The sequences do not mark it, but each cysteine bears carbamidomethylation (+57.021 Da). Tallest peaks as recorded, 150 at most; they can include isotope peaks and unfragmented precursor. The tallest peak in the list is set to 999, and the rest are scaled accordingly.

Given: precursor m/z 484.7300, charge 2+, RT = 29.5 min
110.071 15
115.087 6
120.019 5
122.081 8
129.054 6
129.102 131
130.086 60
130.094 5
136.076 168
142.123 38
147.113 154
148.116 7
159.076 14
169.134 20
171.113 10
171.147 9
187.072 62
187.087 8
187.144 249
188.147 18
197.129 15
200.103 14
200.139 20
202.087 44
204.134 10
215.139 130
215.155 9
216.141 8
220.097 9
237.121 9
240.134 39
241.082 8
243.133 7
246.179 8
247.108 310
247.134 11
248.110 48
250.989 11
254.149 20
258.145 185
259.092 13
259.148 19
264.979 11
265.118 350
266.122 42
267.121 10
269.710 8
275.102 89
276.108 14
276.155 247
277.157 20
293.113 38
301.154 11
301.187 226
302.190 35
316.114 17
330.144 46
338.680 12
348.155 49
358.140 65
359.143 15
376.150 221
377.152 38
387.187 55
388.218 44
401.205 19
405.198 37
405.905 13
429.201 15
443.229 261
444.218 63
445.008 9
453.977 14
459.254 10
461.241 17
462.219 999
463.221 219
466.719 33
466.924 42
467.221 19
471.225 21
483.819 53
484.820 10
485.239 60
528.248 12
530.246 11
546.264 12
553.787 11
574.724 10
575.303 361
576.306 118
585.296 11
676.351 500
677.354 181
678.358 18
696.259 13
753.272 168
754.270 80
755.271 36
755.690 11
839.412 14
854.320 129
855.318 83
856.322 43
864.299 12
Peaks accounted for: 147.113 (y1 +K), 276.155 (y2 +E), 405.198 (y3 +E), 462.219 (y4 +G), 575.303 (y5 +L), 676.351 (y6 +T), 338.680 (y6^2), 839.412 (y7 +Y), 293.113 (b2 +EY), 129.102 (y1-H2O), 130.086 (y1-NH3), 258.145 (y2-H2O), 387.187 (y3-H2O), 275.102 (b2-H2O), 376.150 (b3-H2O), 265.118 (a2), 159.076 (int GE-CO), 171.113 (int LG), 187.072 (int GE), 187.144 (int TL-CO), 197.129 (int TL-H2O), 215.139 (int TL), 241.082 (int EE-H2O), 259.092 (int EE), 316.114 (int GEE), 401.205 (int TLGE), 429.201 (int LGEE), 136.076 (imm Y), 148.116 (y1+i), 188.147 (int TL-CO+i), 216.141 (int TL+i), 259.148 (y2-H2O+i), 266.122 (a2+i), 276.108 (b2-H2O+i), 277.157 (y2+i), 377.152 (b3-H2O+i), 463.221 (y4+i), 576.306 (y5+i), 677.354 (y6+i), 678.358 (y6+2i)
Top candidate: EYTLGEEK
Estimated confidence: 99%
Bonds covered: 7 of 7
Precursor neutral mass: 967.445 Da

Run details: The sample comes from Homo sapiens. Fragment ions were generated by HCD.